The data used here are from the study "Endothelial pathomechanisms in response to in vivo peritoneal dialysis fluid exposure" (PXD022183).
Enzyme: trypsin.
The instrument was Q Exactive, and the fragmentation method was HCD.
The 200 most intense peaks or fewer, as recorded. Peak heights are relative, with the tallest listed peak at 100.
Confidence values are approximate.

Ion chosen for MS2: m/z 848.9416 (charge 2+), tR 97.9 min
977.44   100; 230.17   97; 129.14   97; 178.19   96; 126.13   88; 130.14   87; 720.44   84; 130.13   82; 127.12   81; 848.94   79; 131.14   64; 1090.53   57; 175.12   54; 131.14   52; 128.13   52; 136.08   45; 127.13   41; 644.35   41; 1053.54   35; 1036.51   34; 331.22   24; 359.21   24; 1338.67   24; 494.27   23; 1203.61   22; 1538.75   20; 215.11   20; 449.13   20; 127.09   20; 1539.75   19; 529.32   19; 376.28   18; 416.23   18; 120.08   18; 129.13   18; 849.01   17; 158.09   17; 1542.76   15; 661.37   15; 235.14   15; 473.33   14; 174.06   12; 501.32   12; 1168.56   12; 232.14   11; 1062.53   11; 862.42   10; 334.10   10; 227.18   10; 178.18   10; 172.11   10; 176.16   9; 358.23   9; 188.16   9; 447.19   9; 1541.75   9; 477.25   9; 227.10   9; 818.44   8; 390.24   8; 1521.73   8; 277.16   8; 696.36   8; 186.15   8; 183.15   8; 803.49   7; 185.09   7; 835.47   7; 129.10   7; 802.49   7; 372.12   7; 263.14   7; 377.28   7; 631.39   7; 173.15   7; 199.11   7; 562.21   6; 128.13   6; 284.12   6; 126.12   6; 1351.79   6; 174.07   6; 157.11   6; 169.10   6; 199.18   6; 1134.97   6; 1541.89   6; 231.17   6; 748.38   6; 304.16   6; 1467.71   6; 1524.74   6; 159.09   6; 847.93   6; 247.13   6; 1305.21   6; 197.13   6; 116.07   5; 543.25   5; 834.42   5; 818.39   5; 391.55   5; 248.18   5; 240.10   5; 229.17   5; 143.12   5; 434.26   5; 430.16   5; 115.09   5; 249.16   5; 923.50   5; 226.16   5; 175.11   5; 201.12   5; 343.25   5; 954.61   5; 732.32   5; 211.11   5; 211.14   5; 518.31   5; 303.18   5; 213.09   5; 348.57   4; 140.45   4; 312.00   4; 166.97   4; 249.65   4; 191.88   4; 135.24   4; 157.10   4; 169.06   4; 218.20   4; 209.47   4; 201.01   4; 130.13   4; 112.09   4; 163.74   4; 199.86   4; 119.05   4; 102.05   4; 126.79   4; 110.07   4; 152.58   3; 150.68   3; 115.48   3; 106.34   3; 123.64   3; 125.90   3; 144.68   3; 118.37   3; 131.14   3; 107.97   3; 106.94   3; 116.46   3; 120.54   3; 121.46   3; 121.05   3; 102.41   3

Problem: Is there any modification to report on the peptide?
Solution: Yes. Present: a TMT 6/10/11-plex tag on the N-terminus and dioxidation on W5.

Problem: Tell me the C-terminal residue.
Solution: R, arginine.

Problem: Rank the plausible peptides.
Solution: (+229.16)-EGLDW(+31.99)DLIYVGR - strong

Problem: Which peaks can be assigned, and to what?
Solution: 175.12 -> y1, 232.14 -> y2, 494.27 -> y4, 720.44 -> y6, 835.47 -> y7, 1053.54 -> y8, 1168.56 -> y9, 1338.67 -> y11, 359.21 -> b1, 416.23 -> b2, 529.32 -> b3, 644.35 -> b4, 862.42 -> b5, 977.44 -> b6, 1090.53 -> b7, 1203.61 -> b8, 157.11 -> y1-H2O, 158.09 -> y1-NH3, 215.11 -> y2-NH3, 477.25 -> y4-NH3, 818.44 -> y7-NH3, 1036.51 -> y8-NH3, 331.22 -> a1, 501.32 -> a3, 834.42 -> a5, 1062.53 -> a7, 848.94 -> parent++, 129.10 -> internal VG-CO, 157.10 -> internal VG, 199.18 -> internal LI-CO, 227.18 -> internal LI, 235.14 -> internal YV-CO, 249.16 -> internal IY-CO, 263.14 -> internal YV, 277.16 -> internal IY, 334.10 -> internal DW(+31.99), 390.24 -> internal LIY, 447.19 -> internal LDW(+31.99), 449.13 -> internal DW(+31.99)D, 562.21 -> internal LDW(+31.99)D, 102.05 -> immonium E, 112.09 -> immonium R-NH3, 136.08 -> immonium Y, 159.09 -> immonium W, 230.17 -> intact tag, 126.12 -> tag reporter, 126.13 -> tag reporter, 127.12 -> tag reporter, 127.13 -> tag reporter, 128.13 -> tag reporter, 128.13 -> tag reporter, 129.13 -> tag reporter, 129.14 -> tag reporter, 130.13 -> tag reporter, 130.13 -> tag reporter, 130.14 -> tag reporter, 131.14 -> tag reporter, 131.14 -> tag reporter, 131.14 -> tag reporter, 231.17 -> intact tag M+1

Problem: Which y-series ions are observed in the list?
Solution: y1, y2, y4, y6, y7, y8, y9 and y11.

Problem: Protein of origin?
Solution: Procollagen galactosyltransferase 1 (COLGALT1, Q8NBJ5), residues 458 to 469.

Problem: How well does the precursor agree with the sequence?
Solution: Referenced to the computed m/z of 848.9408, the error is +0.9 ppm.

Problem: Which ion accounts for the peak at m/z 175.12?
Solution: The peak at m/z 175.12 comes from y1, that is, the last residue (R), charge 1+.